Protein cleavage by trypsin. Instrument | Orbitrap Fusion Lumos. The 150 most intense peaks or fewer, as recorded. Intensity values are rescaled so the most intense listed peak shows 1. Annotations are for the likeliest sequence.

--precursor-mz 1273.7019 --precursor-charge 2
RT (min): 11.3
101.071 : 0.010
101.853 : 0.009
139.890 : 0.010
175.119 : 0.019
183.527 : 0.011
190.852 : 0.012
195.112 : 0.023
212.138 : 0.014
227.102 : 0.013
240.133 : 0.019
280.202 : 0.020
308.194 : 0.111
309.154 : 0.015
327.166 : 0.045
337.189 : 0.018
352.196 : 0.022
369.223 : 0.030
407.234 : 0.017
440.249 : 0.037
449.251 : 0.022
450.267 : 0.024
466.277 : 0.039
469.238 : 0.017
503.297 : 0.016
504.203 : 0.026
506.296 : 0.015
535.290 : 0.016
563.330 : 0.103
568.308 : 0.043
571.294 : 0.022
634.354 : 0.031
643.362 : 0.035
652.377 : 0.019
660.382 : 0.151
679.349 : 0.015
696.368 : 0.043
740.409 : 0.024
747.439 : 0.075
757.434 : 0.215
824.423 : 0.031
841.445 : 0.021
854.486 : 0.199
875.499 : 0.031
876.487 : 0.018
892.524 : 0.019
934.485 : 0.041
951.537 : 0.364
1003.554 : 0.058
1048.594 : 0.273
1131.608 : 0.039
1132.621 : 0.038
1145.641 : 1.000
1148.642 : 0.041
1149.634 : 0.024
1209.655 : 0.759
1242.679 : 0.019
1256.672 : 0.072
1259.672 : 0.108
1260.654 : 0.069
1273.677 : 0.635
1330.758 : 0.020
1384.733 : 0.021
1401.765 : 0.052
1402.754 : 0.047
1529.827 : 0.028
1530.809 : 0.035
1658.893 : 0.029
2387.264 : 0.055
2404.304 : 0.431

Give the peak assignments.
1145.641 [b11], 2404.304 [y22], 951.537 [y9], 1048.594 [y10], 757.434 [y7], 854.486 [y8], 660.382 [y6], 308.194 [int. PPL], 563.330 [y5], 1256.672 [b12-NH3], 2387.264 [y22-NH3], 1401.765 [b13], 327.166 [int. PTQ], 568.308 [int. PTQLQ], 696.368 [int. PTQLQQ], 466.277 [y4], 440.249 [int. LPTQ], 643.362 [y6-NH3], 634.354 [int. PPLPTQ], 369.223 [y3], 1529.827 [y14], 450.267 [b5], 740.409 [y7-NH3], 195.112 [int. PP], 352.196 [y3-NH3], 449.251 [y4-NH3], 1384.733 [b13-NH3], 240.133 [b3], 175.119 [y1], 337.189 [b4], 309.154 [int. PTQ-H2O], 506.296 [int. PPLPT], 212.138 [a3], 101.071 [Imm-Q]

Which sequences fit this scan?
{"AAPPLPTQLQQQQPPPPPPPPPPR": 0.99}

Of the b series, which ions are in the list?
b3, b4, b5, b11 and b13.